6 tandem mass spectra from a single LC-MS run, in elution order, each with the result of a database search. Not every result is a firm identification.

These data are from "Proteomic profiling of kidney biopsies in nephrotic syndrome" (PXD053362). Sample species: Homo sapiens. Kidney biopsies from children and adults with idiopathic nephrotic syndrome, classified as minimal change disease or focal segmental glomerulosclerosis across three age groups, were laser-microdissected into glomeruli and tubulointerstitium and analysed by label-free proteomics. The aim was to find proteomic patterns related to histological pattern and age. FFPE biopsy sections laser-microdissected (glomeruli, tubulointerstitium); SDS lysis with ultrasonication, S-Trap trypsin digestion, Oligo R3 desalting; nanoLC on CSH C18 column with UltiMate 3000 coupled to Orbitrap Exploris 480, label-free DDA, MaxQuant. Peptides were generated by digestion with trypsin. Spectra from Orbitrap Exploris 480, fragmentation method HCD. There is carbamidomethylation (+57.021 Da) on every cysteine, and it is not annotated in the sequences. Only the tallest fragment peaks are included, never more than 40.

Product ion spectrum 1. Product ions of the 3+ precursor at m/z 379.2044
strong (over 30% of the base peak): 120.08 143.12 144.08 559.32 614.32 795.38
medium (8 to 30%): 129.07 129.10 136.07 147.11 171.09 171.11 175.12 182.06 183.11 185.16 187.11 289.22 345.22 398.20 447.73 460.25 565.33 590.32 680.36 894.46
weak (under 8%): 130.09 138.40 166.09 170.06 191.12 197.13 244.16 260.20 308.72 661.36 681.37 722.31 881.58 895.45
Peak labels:
mz,ion
147.11,y1 +K
289.22,y2 +K[+14.0157]
565.33,y4 +FE
680.36,y5 +D
795.38,y6 +D
398.20,y6^2
894.46,y7 +V
447.73,y7^2
129.07,b2 +AG
129.10,y1-18
130.09,y1-17
120.08,Imm-F
First choice: AGLVDDFEK[+14.0157]K
Estimated confidence: 0.85
Also possible: none found

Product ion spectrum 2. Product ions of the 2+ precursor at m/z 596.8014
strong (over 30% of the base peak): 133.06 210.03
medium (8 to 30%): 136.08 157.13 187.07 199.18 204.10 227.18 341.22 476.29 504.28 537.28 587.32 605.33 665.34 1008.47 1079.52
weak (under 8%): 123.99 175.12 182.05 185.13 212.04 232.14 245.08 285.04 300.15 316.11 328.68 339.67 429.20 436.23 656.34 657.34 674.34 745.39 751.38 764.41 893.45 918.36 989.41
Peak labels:
mz,ion
175.12,y1 +R
232.14,y2 +G
436.23,y4 +GF
537.28,y5 +T
665.34,y6 +Q
764.41,y7 +V
893.45,y8 +E
1008.47,y9 +D
1079.52,y10 +A
185.13,b2 +IA
300.15,b3 +D
429.20,b4 +E
157.13,a2
316.11,int ADE
First choice: IADEVQTGFGR
Estimated confidence: 0.99
Also possible: none found

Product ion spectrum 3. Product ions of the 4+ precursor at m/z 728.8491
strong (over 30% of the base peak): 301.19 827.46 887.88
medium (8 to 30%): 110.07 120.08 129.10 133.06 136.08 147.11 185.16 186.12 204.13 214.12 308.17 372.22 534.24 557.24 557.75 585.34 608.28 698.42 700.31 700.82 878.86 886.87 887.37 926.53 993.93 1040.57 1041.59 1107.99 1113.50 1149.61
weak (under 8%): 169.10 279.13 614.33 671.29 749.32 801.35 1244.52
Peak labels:
mz,ion
147.11,y1 +K
204.13,y2 +G
301.19,y3 +P
372.22,y4 +A
585.34,y6 +NV
698.42,y7 +I
827.46,y8 +E
926.53,y9 +V
1040.57,y10 +N
1113.50,b9
557.24,b9^2
700.31,b12^2 +TGQ
801.35,b14^2 +N[+0.9840]S
887.37,b16^2 +GD
993.93,b18^2 +VN
1107.99,b20^2 +VE
129.10,y1-18
186.12,y2-18
749.32,b13-17^2
878.86,b16-17^2
169.10,int AP
214.12,int VN
110.07,Imm-H
700.82,b12^2+i
887.88,b16^2+i
First choice: NHKEEM[+15.9949]SQLTGQN[+0.9840]SGDVNVEINVAPGK
Estimated confidence: 0.60
Also possible: N[+0.9840]HKEEM[+15.9949]SQLTGQNSGDVNVEINVAPGK, 0.15; NHKEEM[+15.9949]SQLTGQ[+0.9840]NSGDVNVEINVAPGK, 0.15

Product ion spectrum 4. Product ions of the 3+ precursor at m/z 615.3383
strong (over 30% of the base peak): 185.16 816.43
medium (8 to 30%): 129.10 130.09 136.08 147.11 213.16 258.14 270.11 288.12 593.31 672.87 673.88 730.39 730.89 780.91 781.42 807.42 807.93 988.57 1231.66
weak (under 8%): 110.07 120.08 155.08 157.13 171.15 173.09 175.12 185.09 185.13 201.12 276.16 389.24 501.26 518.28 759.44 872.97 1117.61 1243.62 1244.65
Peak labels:
mz,ion
147.11,y1 +K
276.16,y2 +E
389.24,y3 +L
518.28,y4 +E
759.44,y6 +LQ
988.57,y8 +SK[+14.0157]
1117.61,y9 +E
1231.66,y10 +N
672.87,y11^2 +I
730.39,y12^2 +D
780.91,y13^2 +T
816.43,y14^2 +A
872.97,y15^2 +I
213.16,b2 +VI
129.10,y1-18
130.09,y1-17
258.14,y2-18
501.26,y4-17
807.42,y14-18^2
807.93,y14-17^2
185.16,a2
155.08,int AT-18
157.13,int IA-28
173.09,int AT
185.13,int IA
270.11,int ATD-18
288.12,int ATD
730.89,y12^2+i
781.42,y13^2+i
First choice: VIATDINESK[+14.0157]LQELEK
Estimated confidence: 0.85
Also possible: none found

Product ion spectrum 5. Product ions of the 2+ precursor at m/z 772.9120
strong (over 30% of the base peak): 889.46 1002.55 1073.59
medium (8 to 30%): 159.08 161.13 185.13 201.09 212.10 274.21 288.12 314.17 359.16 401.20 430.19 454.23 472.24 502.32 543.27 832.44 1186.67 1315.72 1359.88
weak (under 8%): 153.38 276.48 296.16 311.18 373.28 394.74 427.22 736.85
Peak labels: -
First choice: none found

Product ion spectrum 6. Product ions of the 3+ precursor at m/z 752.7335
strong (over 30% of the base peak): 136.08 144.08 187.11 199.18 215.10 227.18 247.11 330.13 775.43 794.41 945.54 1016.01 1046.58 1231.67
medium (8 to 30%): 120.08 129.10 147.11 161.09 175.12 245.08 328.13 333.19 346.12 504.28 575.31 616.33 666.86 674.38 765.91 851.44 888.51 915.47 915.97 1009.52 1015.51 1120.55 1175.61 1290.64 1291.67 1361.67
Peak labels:
mz,ion
175.12,y1 +R
1231.67,y10
616.33,y10^2
666.86,y11^2 +T
765.91,y13^2 +PT
794.41,y14^2 +G
851.44,y15^2 +N
915.47,y17^2 +GA
1015.51,y19^2 +AE
227.18,b2 +II
199.18,a2
120.08,Imm-F
915.97,y17^2+i
1016.01,y19^2+i
First choice: IIAEGANGPTTPEADK[+14.0157]IFLER
Estimated confidence: 0.10
Also possible: IIAEGANGPTTPEADKIFLE[+14.0157]R, 0.10; IIAEGANGPTTPE[+14.0157]ADKIFLER, 0.10; IIAEGANGPTTPEAD[+14.0157]KIFLER, 0.05